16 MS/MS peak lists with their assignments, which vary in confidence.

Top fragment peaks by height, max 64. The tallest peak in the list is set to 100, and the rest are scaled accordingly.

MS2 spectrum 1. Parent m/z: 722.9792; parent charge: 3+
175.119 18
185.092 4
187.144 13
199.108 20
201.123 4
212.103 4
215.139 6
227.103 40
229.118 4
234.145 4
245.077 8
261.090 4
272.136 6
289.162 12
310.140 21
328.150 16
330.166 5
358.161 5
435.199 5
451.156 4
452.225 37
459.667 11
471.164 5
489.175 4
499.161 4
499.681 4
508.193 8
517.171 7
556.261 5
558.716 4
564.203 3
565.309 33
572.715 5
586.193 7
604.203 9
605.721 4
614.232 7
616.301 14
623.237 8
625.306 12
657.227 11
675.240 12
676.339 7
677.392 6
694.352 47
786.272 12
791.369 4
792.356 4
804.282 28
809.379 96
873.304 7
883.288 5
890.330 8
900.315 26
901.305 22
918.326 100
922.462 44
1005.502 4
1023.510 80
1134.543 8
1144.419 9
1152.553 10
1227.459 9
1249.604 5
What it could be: {"EM[Dioxidation]SHSAENPETLDEIYNR": "65%", "something unlisted": "35%"}
Marked peaks:
175.119: y1
187.144: int(TL-CO)
199.108: int(PE-CO)
201.123: int(LD-CO)
212.103: int(NP)
215.139: int(TL)
227.103: int(PE)
229.118: int(LD)
245.077: int(DE)
272.136: y2-NH3
289.162: y2
310.140: int(PET-H2O)
328.150: int(PET)
330.166: int(TLD)
358.161: int(LDE)
435.199: y3-NH3
451.156: b8-NH3^2
452.225: y3
459.667: b8^2
489.175: a4
499.161: b4-H2O
499.681: b9-NH3^2
508.193: b9^2
517.171: b4
556.261: int(PETLD)
564.203: b10-NH3^2
565.309: y4
572.715: b10^2
586.193: b5-H2O
604.203: b5
614.232: b11-H2O^2
616.301: y10-H2O^2
623.237: b11^2
625.306: y10^2
657.227: b6-H2O
675.240: b6
676.339: y5-H2O
694.352: y5
786.272: b7-H2O
791.369: y6-H2O
792.356: y6-NH3
804.282: b7
809.379: y6
890.330: a8
900.315: b8-H2O
901.305: b8-NH3
918.326: b8
922.462: y7
1005.502: y8-H2O
1023.510: y8
1134.543: y9-H2O
1144.419: b10
1152.553: y9
1227.459: b11-H2O
1249.604: y10

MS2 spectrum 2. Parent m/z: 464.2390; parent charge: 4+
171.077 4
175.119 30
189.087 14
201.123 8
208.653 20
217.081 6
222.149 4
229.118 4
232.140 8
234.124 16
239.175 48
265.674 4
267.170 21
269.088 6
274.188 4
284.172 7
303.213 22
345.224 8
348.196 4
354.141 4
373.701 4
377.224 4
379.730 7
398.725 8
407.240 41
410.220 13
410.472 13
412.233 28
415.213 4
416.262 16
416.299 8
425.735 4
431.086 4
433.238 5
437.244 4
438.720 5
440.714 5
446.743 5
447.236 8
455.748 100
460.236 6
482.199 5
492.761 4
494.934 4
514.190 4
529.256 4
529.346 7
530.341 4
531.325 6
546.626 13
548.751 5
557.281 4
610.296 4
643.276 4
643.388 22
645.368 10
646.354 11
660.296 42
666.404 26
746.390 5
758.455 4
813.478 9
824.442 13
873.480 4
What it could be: {"SEHQKLEEN[Deamidated]IDNIKR": "99%"}
Precursor error: -0.5 ppm; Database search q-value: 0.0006
Marked peaks:
175.119: y1
189.087: a2
208.653: y3^2
217.081: b2
265.674: y4^2
303.213: y2
354.141: b3
379.730: y6^2
410.220: y13^4
410.472: y13^4 13C
416.299: y3
437.244: y7^2
482.199: b4
492.761: y8-H2O^2
530.341: y4
546.626: y13^3
548.751: b9^2
557.281: y9-H2O^2
610.296: b5
645.368: y5
758.455: y6
873.480: y7

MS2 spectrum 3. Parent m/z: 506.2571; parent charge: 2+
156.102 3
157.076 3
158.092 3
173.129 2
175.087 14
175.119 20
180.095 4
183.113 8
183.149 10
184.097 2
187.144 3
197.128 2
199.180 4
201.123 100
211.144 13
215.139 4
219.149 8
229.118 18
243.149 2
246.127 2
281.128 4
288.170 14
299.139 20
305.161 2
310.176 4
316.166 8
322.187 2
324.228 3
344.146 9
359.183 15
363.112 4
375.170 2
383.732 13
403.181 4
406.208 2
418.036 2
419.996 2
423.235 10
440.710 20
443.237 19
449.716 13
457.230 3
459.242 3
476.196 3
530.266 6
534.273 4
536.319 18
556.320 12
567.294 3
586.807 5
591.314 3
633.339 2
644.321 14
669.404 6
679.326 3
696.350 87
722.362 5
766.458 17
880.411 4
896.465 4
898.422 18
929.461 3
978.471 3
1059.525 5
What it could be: {"IW[Oxidation]C[Carbamidomethyl]ITFR": "90%"}
Precursor error: -1.1 ppm; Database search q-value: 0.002
Marked peaks:
158.092: y1-NH3
175.119: y1
288.170: a2
305.161: y2-NH3
316.166: b2
322.187: y2
375.170: int(C[Carbamidomethyl]IT)
406.208: y3-NH3
423.235: y3
440.710: y6-H2O^2
449.716: y6^2
476.196: b3
536.319: y4
679.326: y5-NH3
696.350: y5
880.411: y6-H2O
898.422: y6

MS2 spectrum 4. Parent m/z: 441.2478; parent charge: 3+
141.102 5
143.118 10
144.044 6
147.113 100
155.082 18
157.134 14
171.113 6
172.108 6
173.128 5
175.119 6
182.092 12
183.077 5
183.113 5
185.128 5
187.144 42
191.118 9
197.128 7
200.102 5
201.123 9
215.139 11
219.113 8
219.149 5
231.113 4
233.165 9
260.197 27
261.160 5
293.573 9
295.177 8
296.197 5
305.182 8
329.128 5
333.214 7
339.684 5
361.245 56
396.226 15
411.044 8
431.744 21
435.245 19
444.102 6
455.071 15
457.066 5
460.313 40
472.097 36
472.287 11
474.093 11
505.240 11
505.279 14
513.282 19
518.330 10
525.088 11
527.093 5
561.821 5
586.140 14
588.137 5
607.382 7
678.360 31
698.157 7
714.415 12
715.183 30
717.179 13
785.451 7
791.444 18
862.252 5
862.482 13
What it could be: {"QALFALC[Carbamidomethyl]K[Carbamidomethyl]SVK": "90%"}
Precursor error: -0.6 ppm; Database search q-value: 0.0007
Marked peaks:
147.113: y1
172.108: a2
182.092: b2-H2O
183.077: b2-NH3
200.102: b2
295.177: b3-H2O
333.214: y3
339.684: y5^2
396.226: y6^2
431.744: y7^2
435.245: precursor-H2O^3
505.279: y8^2
513.282: b5-H2O
518.330: y4
561.821: y9^2
678.360: y5
791.444: y6
862.482: y7

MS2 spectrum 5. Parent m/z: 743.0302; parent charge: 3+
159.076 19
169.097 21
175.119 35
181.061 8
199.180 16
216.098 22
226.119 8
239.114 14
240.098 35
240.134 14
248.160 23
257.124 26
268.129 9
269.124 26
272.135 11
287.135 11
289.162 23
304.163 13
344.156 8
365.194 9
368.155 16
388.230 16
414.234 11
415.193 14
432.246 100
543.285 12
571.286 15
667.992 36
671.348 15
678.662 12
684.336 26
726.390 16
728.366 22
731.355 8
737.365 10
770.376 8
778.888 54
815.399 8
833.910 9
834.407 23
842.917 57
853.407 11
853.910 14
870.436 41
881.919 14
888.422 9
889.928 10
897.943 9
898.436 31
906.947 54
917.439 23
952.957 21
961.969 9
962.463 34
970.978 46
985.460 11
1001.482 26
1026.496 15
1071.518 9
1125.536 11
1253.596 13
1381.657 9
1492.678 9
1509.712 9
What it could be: {"ASQQQQTNSIRN[Deamidated]YFQPSTK": "80%", "ASQQQQTNSIRNYFQ[Deamidated]PSTK": "15%"}
Marked peaks for the leading candidate:
159.076: b2
216.098: int(SQ)
226.119: int(QP)
248.160: y2
257.124: int(QQ)
269.124: b3-H2O
272.135: int(RN[Deamidated])
287.135: b3
344.156: int(SQQ)
414.234: y4-H2O
415.193: b4
432.246: y4
571.286: y9^2
671.348: y11^2
728.366: y12^2
770.376: y13-NH3^2
778.888: y13^2
833.910: y14-H2O^2
842.917: y14^2
853.407: y7-NH3
870.436: y7
897.943: y15-H2O^2
906.947: y15^2
961.969: y16-H2O^2
962.463: y16-NH3^2
970.978: y16^2
985.460: y8
1026.496: y17-NH3^2

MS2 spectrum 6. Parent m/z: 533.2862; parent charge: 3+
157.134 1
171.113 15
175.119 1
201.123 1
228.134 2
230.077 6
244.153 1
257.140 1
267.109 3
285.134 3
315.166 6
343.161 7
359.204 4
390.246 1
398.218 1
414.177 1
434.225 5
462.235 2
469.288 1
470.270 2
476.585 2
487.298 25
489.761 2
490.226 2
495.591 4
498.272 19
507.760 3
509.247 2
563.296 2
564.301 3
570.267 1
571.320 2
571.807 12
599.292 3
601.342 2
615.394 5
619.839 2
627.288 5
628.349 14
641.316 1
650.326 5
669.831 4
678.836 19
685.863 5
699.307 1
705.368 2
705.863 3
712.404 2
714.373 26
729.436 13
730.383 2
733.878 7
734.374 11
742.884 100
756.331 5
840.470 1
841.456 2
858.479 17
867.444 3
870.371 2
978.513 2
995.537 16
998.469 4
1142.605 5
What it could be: {"LGGDLFHENKPSRK": "99%"}
Precursor error: -0.3 ppm; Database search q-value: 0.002
Marked peaks:
171.113: b2
228.134: b3
230.077: int(GGD)
244.153: y4^2
257.140: int(FH-CO)
267.109: int(HE)
285.134: int(FH)
315.166: a4
343.161: b4
390.246: y3
398.218: int(LFH)
414.177: int(FHE)
469.288: y4-H2O
470.270: y4-NH3
476.585: y12^3
487.298: y4
489.761: y8-NH3^2
495.591: y13^3
498.272: y8^2
509.247: int(HENK)
563.296: y9-NH3^2
571.807: y9^2
615.394: y5
619.839: y10-NH3^2
628.349: y10^2
685.863: y11^2
705.368: y12-H2O^2
705.863: y12-NH3^2
712.404: y6-NH3
714.373: y12^2
729.436: y6
733.878: y13-H2O^2
734.374: y13-NH3^2
742.884: y13^2
840.470: y7-H2O
841.456: y7-NH3
858.479: y7
978.513: y8-NH3
995.537: y8
1142.605: y9

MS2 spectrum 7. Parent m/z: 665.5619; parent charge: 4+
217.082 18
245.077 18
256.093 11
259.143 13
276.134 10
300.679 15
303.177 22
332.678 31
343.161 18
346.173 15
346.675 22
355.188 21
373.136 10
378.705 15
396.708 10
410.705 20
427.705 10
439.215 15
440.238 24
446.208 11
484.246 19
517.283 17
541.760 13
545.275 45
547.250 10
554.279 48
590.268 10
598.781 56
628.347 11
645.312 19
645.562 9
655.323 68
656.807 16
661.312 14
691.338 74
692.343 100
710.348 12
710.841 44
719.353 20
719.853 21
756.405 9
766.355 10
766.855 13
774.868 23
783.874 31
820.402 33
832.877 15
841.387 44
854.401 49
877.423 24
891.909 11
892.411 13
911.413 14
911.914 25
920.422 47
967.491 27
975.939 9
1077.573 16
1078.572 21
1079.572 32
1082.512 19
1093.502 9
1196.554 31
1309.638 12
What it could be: {"[Carbamidomethyl]-MEKVFQGTDEQLNDLYHNHQR": "30%", "MEK[Carbamidomethyl]VFQGTDEQLNDLYHNHQR": "25%", "M[Carbamidomethyl]EKVFQGTDEQLNDLYHNHQR": "15%", "something unlisted": "30%"}
Marked peaks for the leading candidate:
217.082: int(TD)
245.077: int(DE)
276.134: int(FQ)
303.177: y2
343.161: int(LND)
346.173: y5^2
346.675: b5^2
373.136: int(DEQ)
410.705: b6^2
427.705: y6^2
439.215: b7^2
440.238: y3
446.208: b3
484.246: y7^2
517.283: a4
541.760: y8^2
545.275: b4
547.250: b9^2
554.279: y4
590.268: y9-NH3^2
598.781: y9^2
655.323: y10^2
661.312: precursor-NH3^4
691.338: y5
692.343: b5
710.348: y11-H2O^2
710.841: y11-NH3^2
719.353: y11^2
719.853: y11^2 13C
774.868: y12-H2O^2
783.874: y12^2
820.402: b6
832.877: y13-NH3^2
841.387: y13^2
854.401: y6
877.423: b7
891.909: y14^2
892.411: y14^2 13C
911.413: y15-H2O^2
911.914: y15-NH3^2
920.422: y15^2
967.491: y7
975.939: b16-H2O^2
1082.512: y8
1093.502: b9
1196.554: y9
1309.638: y10

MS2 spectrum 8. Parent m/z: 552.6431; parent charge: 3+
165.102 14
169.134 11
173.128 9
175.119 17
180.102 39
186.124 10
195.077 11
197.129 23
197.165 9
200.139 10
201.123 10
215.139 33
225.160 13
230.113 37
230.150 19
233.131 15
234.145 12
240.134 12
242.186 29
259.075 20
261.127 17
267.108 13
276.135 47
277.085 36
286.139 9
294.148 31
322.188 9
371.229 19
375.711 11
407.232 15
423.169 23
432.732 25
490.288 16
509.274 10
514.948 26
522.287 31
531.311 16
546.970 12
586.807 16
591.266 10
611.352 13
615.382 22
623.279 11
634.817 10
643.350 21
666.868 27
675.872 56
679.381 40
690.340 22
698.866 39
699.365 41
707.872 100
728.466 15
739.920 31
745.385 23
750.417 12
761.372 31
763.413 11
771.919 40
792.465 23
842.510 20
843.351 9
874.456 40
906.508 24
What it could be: {"LKEIEHNLSK[Carbamidomethyl]IM[Oxidation]K": "75%", "something unlisted": "25%"}
Marked peaks:
225.160: b2-NH3
230.150: y2-CH4SO
234.145: b4-NH3^2
242.186: b2
294.148: y2
371.229: b3
375.711: b6^2
407.232: y3
432.732: b7^2
490.288: y8-CH4SO^2
514.948: y12^3
522.287: y8^2
531.311: precursor-CH4SO^3
546.970: precursor-NH3^3
586.807: y9^2
611.352: y10-CH4SO^2
615.382: y5-CH4SO
643.350: y10^2
675.872: y11-CH4SO^2
679.381: y5
698.866: y11-H2O^2
699.365: y11-H2O^2 13C
707.872: y11^2
728.466: y6-CH4SO
739.920: y12-CH4SO^2
750.417: b6
763.413: y12-NH3^2
771.919: y12^2
792.465: y6
842.510: y7-CH4SO
906.508: y7

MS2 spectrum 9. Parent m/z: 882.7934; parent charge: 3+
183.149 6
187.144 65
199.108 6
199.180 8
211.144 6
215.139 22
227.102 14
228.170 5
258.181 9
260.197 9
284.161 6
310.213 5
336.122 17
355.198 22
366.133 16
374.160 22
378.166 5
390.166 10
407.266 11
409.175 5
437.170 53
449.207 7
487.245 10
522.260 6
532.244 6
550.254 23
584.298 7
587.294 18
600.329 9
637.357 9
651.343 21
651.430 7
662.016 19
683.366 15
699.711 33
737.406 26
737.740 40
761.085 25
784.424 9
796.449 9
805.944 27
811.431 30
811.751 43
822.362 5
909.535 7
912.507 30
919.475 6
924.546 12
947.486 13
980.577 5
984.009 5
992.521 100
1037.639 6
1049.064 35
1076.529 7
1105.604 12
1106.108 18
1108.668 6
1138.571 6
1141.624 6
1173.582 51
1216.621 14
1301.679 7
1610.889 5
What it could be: {"TIC[Trioxidation]ALIC[Carbamidomethyl]GRPIVKPEYFTEFLK": "90%"}
Precursor error: -0.5 ppm; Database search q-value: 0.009
Marked peaks:
183.149: int(PI-CO)
187.144: a2
199.108: int(PE-CO)
211.144: int(PI)
215.139: b2
227.102: int(PE)
228.170: int(VK)
260.197: y2
310.213: int(PIV)
336.122: int(IC[Trioxidation]A)
355.198: int(KPE)
366.133: b3
374.160: int(C[Carbamidomethyl]GR)
378.166: int(FTE)
390.166: int(PEY)
407.266: y3
409.175: a4
437.170: b4
449.207: int(IC[Trioxidation]AL)
487.245: int(IC[Carbamidomethyl]GR)
522.260: a5
532.244: b5-H2O
550.254: b5
587.294: y9^2
637.357: y5
651.343: y10^2
737.406: b13^2
761.085: y19^3
784.424: y6
805.944: y13^2
912.507: y15^2
947.486: y7
984.009: y16-NH3^2
992.521: y16^2
1049.064: y17^2
1076.529: y8
1105.604: y18^2
1106.108: y18^2 13C
1173.582: y9
1216.621: y20^2
1301.679: y10
1610.889: y13

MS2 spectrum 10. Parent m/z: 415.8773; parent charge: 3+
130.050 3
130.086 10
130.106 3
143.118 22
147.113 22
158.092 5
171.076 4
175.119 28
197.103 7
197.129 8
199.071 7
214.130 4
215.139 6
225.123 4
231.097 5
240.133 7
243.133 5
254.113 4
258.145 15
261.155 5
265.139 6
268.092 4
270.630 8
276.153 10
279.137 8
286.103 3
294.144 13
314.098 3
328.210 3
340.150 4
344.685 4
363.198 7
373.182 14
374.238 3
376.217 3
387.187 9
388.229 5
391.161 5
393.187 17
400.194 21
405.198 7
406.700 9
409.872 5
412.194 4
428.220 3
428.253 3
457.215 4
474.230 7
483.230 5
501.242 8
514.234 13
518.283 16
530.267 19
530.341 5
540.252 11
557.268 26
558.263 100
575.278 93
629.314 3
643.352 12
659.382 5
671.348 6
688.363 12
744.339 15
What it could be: {"GRADTGLET[Dehydrated]STR": "60%", "GRADTGLE[Dehydrated]TSTR": "25%", "something unlisted": "15%"}
Marked peaks for the leading candidate:
158.092: y1-NH3
171.076: int(T[Dehydrated]S)
175.119: y1
197.103: b2-NH3
214.130: b2
215.139: int(LE-CO)
225.123: int(LE-H2O)
243.133: int(LE)
270.630: b6-H2O^2
279.137: y5-H2O^2
344.685: y6^2
363.198: y3
387.187: int(DTGL)
400.194: b4
409.872: precursor-H2O^3
483.230: b5-H2O
501.242: b5
530.267: a6
540.252: b6-H2O
557.268: y5-H2O
558.263: b6
575.278: y5
643.352: a7
671.348: b7
688.363: y6

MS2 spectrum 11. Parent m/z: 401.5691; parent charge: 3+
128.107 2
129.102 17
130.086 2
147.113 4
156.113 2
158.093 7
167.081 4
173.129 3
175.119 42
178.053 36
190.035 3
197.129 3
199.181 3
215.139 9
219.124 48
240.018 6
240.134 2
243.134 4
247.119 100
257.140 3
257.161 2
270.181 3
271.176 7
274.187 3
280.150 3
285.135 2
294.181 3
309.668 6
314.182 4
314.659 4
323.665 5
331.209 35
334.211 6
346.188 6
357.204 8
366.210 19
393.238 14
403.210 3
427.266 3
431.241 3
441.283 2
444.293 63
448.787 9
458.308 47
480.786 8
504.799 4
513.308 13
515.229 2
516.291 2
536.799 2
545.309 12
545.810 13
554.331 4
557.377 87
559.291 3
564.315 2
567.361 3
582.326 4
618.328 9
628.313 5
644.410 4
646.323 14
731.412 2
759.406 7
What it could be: {"IEKM[Carbamidomethyl]SILGVR": "45%", "IEK[Carbamidomethyl]MSILGVR": "30%", "something unlisted": "25%"}
Marked peaks for the leading candidate:
158.093: y1-NH3
175.119: y1
215.139: a2
243.134: b2
257.161: y2-NH3
270.181: int(LGV)
274.187: y2
280.150: b4^2
314.182: y3-NH3
314.659: b5-H2O^2
323.665: b5^2
331.209: y3
427.266: y4-NH3
444.293: y4
480.786: y8^2
536.799: y9-NH3^2
545.309: y9^2
545.810: y9^2 13C
557.377: y5
559.291: b4
618.328: a5
628.313: b5-H2O
644.410: y6
646.323: b5
731.412: a6
759.406: b6

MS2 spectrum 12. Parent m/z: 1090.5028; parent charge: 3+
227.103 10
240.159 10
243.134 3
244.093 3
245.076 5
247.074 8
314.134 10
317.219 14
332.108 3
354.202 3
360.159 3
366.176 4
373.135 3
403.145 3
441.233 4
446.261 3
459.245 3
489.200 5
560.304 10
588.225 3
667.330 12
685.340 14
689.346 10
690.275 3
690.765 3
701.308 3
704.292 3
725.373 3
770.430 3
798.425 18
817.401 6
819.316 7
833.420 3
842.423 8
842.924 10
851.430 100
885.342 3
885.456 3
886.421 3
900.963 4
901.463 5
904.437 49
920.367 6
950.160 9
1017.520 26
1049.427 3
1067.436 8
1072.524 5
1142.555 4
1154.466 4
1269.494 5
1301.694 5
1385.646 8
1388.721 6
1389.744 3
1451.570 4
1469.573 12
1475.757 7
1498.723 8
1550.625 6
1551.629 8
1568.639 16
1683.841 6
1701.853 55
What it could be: {"MDIETNDTFSDEAVPESSKIS[Formyl]QENEIGKK": "25%", "MDIETNDTFSDEAVPESSK[Formyl]ISQENEIGKK": "10%", "MDIETNDTFSDEAVPESSKISQENEIGK[Formyl]K": "5%", "something unlisted": "60%"}
Marked peaks for the leading candidate:
227.103: int(PE)
243.134: int(IE)
244.093: int(S[Formyl]Q)
245.076: int(DE)
247.074: b2
314.134: int(PES)
332.108: int(SDE)
360.159: b3
373.135: int(S[Formyl]QE)
403.145: int(SDEA)
489.200: b4
704.292: b6
819.316: b7
842.423: y15-H2O^2
842.924: y15-NH3^2
851.430: y15^2
900.963: y16^2
901.463: y16^2 13C
920.367: b8
1049.427: b9-H2O
1067.436: b9
1154.466: b10
1269.494: b11
1301.694: y11
1388.721: y12
1451.570: b13-H2O
1469.573: b13
1475.757: y13
1550.625: b14-H2O
1551.629: b14-NH3
1568.639: b14
1683.841: y15-H2O
1701.853: y15

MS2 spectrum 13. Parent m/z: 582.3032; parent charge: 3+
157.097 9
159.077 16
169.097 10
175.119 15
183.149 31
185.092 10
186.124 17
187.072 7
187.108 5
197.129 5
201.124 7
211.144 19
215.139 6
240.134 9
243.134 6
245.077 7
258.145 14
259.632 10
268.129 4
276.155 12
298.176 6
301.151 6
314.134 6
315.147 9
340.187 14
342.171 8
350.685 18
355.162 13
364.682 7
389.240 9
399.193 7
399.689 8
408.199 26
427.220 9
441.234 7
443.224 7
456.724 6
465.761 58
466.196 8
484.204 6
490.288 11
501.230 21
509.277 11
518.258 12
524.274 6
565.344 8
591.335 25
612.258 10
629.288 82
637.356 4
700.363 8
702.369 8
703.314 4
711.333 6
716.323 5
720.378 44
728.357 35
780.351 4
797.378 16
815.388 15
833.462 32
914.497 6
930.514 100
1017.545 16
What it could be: {"DAK[Carbamidomethyl]EQVSPLETTLEK": "65%", "DAKE[Carbamidomethyl]QVSPLETTLEK": "5%", "something unlisted": "30%"}
Marked peaks for the leading candidate:
157.097: int(SP-CO)
159.077: a2
169.097: int(VS-H2O)
183.149: int(PL-CO)
185.092: int(SP)
187.072: b2
187.108: int(VS)
197.129: int(TL-H2O)
211.144: int(PL)
215.139: int(TL)
243.134: int(LE)
258.145: y2-H2O
276.155: y2
298.176: int(SPL)
315.147: b5^2
340.187: int(PLE)
355.162: b3-NH3
364.682: b6^2
389.240: y3
399.193: b7-H2O^2
399.689: b7-NH3^2
408.199: b7^2
427.220: int(SPLE)
441.234: int(PLET)
443.224: int(K[Carbamidomethyl]EQ)
456.724: b8^2
465.761: y8^2
484.204: b4-NH3
490.288: y4
501.230: b4
509.277: y9^2
591.335: y5
612.258: b5-NH3
629.288: b5
700.363: a6
702.369: y6-H2O
711.333: b6-NH3
720.378: y6
728.357: b6
797.378: b7-H2O
815.388: b7
833.462: y7
930.514: y8
1017.545: y9

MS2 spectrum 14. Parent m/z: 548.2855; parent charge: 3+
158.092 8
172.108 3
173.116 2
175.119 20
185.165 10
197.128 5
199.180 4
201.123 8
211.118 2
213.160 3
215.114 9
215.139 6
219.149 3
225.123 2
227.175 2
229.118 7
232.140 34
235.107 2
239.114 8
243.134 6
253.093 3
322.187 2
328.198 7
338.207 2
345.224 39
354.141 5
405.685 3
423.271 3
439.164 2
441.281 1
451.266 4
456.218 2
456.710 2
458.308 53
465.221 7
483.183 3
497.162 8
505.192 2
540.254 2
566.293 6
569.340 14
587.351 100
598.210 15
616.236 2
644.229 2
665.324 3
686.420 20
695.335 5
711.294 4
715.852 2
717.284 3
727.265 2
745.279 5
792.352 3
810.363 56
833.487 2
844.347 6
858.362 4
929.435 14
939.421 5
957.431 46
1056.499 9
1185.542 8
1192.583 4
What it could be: {"VITHDEDFVELLGR": "99%"}
Precursor error: -1.0 ppm; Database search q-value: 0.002
Marked peaks:
158.092: y1-NH3
173.116: y3^2
175.119: y1
185.165: a2
197.128: int(IT-H2O)
199.180: int(LL-CO)
201.123: int(VE-CO)
211.118: int(TH-CO)
213.160: b2
215.114: y2-NH3
215.139: int(IT)
225.123: int(EL-H2O)
227.175: int(LL)
229.118: int(VE)
232.140: y2
239.114: int(TH)
243.134: int(EL)
253.093: int(HD)
328.198: y3-NH3
345.224: y3
354.141: int(THD)
405.685: b7^2
423.271: a4
441.281: y4-NH3
451.266: b4
458.308: y4
483.183: int(THDE)
497.162: int(HDED)
566.293: b5
569.340: y5-H2O
587.351: y5
665.324: y11^2
686.420: y6
695.335: b6
715.852: y12^2
792.352: b7-H2O
810.363: b7
833.487: y7
929.435: a8
939.421: b8-H2O
957.431: b8
1056.499: b9
1185.542: b10
1192.583: y10

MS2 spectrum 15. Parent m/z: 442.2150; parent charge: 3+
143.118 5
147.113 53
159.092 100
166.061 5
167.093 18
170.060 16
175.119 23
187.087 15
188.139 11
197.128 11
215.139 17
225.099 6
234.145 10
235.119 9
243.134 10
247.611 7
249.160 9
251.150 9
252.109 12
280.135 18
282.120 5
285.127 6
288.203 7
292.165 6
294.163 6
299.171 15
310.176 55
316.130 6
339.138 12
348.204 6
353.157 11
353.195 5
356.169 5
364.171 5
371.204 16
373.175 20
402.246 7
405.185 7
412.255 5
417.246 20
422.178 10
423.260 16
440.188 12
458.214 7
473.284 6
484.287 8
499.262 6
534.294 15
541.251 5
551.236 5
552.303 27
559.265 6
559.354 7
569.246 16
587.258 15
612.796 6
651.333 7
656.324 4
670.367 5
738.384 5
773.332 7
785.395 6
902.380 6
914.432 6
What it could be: {"[Carbamidomethyl]-TGHSFWEIYK": "40%", "TGH[Carbamidomethyl]SFWEIYK": "35%", "something unlisted": "25%"}
Marked peaks for the leading candidate:
147.113: y1
159.092: imm. W
215.139: int(EI-CO)
225.099: int(HS)
243.134: int(EI)
282.120: int(GHS)
285.127: b5-H2O^2
292.165: y2-H2O
310.176: y2
316.130: int(WE)
353.157: b3
422.178: b4-H2O
423.260: y3
440.188: b4
534.294: y4-H2O
552.303: y4
559.265: a5
569.246: b5-H2O
587.258: b5
738.384: y5
773.332: b6
902.380: b7

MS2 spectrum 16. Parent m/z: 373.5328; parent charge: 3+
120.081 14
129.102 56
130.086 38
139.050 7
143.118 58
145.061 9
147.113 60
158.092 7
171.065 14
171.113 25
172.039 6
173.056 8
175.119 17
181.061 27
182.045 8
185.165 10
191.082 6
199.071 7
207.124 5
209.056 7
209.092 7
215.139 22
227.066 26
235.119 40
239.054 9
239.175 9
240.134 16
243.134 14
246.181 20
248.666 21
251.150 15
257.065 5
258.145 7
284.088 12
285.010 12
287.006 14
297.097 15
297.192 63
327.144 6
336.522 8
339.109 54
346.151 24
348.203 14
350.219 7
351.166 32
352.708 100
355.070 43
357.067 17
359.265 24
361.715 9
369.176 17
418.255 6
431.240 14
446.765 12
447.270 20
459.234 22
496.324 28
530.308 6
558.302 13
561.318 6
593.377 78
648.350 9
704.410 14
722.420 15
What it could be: {"EN[Ammonia-loss]GLEPHLVK": "75%", "something unlisted": "25%"}
Marked peaks:
129.102: y1-H2O
130.086: y1-NH3
143.118: int(GL-CO)
147.113: y1
171.113: int(GL)
199.071: a2
207.124: int(PH-CO)
209.056: b2-H2O
215.139: int(LE-CO)
227.066: b2
235.119: int(PH)
243.134: int(LE)
246.181: y2
248.666: y4^2
251.150: int(HL)
284.088: b3
297.192: y5^2
348.203: int(PHL)
350.219: int(HLV)
352.708: y6-H2O^2
359.265: y3
361.715: y6^2
418.255: y7^2
446.765: y8^2
447.270: int(PHLV)
496.324: y4
593.377: y5
704.410: y6-H2O
722.420: y6

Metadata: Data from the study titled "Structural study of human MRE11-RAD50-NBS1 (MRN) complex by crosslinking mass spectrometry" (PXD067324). Material from Homo sapiens was analysed. Crosslinking mass spectrometry of purified recombinant human MRE11-RAD50-NBS1 (MRN) complex bound to DNA in the presence of ATM, to support cryo-EM structural models of DNA end sensing. One crosslinked gel sample was injected twice with two stepped collision energy settings. Digestion of the proteins employed trypsin. Data acquired on Orbitrap Exploris 480. Multiply charged fragments may be listed at their singly charged m/z, since the data were charge-deconvoluted.